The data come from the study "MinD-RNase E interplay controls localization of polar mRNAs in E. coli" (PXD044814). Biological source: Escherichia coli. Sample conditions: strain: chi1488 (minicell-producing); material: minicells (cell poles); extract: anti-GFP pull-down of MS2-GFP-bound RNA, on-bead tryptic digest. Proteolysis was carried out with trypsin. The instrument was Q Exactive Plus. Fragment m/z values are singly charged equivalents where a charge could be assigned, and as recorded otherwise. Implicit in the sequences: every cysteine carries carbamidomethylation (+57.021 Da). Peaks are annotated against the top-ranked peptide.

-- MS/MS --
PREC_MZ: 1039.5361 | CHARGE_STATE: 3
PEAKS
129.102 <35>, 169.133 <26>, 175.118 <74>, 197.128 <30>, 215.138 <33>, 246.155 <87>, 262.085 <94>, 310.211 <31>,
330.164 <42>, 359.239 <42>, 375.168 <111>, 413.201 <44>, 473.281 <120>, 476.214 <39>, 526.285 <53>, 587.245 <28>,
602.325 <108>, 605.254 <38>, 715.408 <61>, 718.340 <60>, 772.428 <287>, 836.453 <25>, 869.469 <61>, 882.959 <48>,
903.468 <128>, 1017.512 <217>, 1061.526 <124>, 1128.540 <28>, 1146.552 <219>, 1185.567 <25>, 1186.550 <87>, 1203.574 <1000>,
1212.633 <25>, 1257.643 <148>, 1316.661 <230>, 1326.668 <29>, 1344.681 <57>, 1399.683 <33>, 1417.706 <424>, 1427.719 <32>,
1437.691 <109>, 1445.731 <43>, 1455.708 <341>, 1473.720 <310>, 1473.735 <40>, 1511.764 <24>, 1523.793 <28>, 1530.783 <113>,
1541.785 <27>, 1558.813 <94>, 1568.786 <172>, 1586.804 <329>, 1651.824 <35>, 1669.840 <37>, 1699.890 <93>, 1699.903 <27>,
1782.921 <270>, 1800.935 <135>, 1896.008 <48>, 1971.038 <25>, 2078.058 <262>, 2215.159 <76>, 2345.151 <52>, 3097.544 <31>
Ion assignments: int PV-CO = 169.133 | y1 = 175.118 | int PV = 197.128 | int LT = 215.138 | y2 = 246.155 | b2 = 262.085 | int SEL = 330.164 | y3 = 359.239 | b3 = 375.168 | int PVSE = 413.201 | y4 = 473.281 | b4 = 476.214 | int PVSEL = 526.285 | b5-H2O = 587.245 | y5 = 602.325 | b5 = 605.254 | y6 = 715.408 | b6 = 718.340 | y7 = 772.428 | y8 = 903.468 | y9 = 1017.512 | b9 = 1061.526 | y10-H2O = 1128.540 | y10 = 1146.552 | y11-H2O = 1185.567 | y11-NH3 = 1186.550 | y11 = 1203.574 | b11 = 1257.643 | y12 = 1316.661 | b12-H2O = 1326.668 | b12 = 1344.681 | y13-H2O = 1399.683 | y13 = 1417.706 | b26-NH3++ = 1427.719 | a13 = 1445.731 | b13-H2O = 1455.708 | b13 = 1473.720 | y14 = 1530.783 | a14 = 1558.813 | b14-H2O = 1568.786 | b14 = 1586.804 | b15 = 1699.890 | b16-H2O = 1782.921 | b16 = 1800.935 | b17-H2O = 1896.008 | b18 = 1971.038 | b21 = 2345.151
Candidate: M[Oxidation]NLTELKNTPVSELITLGENMGLENLAR (secure)
PTMs: oxidation on M1 | Theoretical neutral mass: 3115.5893 Da | Precursor error: -0.9 ppm | Share of listed intensity explained: 87% | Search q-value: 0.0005 | Source protein: Transcription termination factor Rho (rho, P0AG32) | Species: Escherichia coli